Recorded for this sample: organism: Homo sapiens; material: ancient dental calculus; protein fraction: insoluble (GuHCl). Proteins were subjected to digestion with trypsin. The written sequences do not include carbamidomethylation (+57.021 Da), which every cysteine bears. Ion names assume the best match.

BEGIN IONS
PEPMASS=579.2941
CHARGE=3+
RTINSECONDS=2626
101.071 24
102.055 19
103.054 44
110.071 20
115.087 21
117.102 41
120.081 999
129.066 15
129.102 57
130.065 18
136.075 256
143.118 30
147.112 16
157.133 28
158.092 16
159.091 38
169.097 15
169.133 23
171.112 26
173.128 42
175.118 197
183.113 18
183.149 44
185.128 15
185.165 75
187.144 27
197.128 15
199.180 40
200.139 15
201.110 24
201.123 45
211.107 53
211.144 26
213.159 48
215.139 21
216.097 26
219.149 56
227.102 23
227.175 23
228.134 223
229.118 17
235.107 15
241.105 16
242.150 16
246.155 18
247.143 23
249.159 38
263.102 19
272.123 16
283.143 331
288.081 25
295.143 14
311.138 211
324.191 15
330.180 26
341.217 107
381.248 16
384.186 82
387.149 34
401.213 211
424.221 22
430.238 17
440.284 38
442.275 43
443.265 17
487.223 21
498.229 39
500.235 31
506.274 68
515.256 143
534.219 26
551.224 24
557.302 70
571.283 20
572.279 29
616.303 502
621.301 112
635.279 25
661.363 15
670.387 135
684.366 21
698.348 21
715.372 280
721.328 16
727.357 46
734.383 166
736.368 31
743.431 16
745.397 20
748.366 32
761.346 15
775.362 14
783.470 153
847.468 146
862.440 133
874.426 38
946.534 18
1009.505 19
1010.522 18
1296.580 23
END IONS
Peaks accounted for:
| m/z | ion |
|---|---|
| 175.118 | y1 +R |
| 401.213 | y3 +PE |
| 201.110 | y3^2+ |
| 515.256 | y4 +N |
| 616.303 | y5 +T |
| 715.372 | y6 +V |
| 862.440 | y7 +F |
| 1009.505 | y8 +F |
| 1296.580 | y11 +GDD |
| 228.134 | b2 +VQ |
| 341.217 | b3 +I |
| 440.284 | b4 +V |
| 727.357 | b7 +GDD |
| 874.426 | b8 +F |
| 158.092 | y1-NH3 |
| 384.186 | y3-NH3 |
| 498.229 | y4-NH3 |
| 698.348 | y6-NH3 |
| 211.107 | b2-NH3 |
| 324.191 | b3-NH3 |
| 200.139 | a2 |
| 173.128 | int VT-CO |
| 183.113 | int VT-H2O |
| 185.165 | int IV-CO |
| 201.123 | int VT |
| 213.159 | int IV |
| 216.097 | int TN |
| 219.149 | int FV-CO |
| 227.102 | int PE |
| 235.107 | int DF-CO |
| 242.150 | int QI |
| 247.143 | int FV |
| 263.102 | int DF |
| 272.123 | int VGD |
| 288.081 | int GDD |
| 295.143 | int FF |
| 387.149 | int VGDD |
| 101.071 | imm Q |
| 102.055 | imm E |
| 120.081 | imm F |
Shortlist:
1) VQIVGDDFFVTNPER (50%)
2) VQLVGDDFFVTNPER (50%)
Neutral mass: 1734.860 Da